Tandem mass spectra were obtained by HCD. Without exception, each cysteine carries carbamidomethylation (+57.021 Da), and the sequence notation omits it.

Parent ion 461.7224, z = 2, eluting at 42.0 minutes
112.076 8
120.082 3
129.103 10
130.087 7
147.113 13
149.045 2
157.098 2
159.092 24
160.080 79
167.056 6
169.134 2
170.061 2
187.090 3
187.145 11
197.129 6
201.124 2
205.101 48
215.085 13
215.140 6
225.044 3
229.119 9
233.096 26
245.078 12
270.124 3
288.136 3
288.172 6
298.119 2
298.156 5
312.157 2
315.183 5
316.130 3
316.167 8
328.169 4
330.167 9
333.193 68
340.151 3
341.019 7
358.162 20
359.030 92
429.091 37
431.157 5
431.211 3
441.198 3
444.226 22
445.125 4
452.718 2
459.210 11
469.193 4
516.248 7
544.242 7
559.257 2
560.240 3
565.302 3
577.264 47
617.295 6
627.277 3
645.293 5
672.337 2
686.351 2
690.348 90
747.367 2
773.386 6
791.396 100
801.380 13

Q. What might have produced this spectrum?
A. MTLDEWK
Reliability: confident

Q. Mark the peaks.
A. y(6) (791.40), y(5) (690.35), y(2) (333.19), a(2) (205.10), y(4) (577.26), b(2) (233.10), immonium W (159.09), y(3)-18 (444.23), internal-LDE (358.16), b(2)-18 (215.09), y(1) (147.11), internal-DE (245.08), internal-TLDE (459.21), internal-TL-28 (187.15), y(1)-18 (129.10), internal-TLD (330.17), internal-LD (229.12), y(2)-17 (316.17), internal-LDEW (544.24), y(1)-17 (130.09), internal-TL-18 (197.13), internal-TL (215.14), y(6)-18 (773.39), internal-DEW (431.16), y(2)-18 (315.18), b(3)-18 (328.17), internal-EW (316.13), internal-LDE-18 (340.15), y(4)-17 (560.24), internal-EW-28 (288.14), prec-18^2+ (452.72), internal-LD-28 (201.12), y(5)-18 (672.34), internal-EW-18 (298.12), y(4)-18 (559.26), internal-TLD-18 (312.16)

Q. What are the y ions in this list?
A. y1, y2, y4, y5 and y6.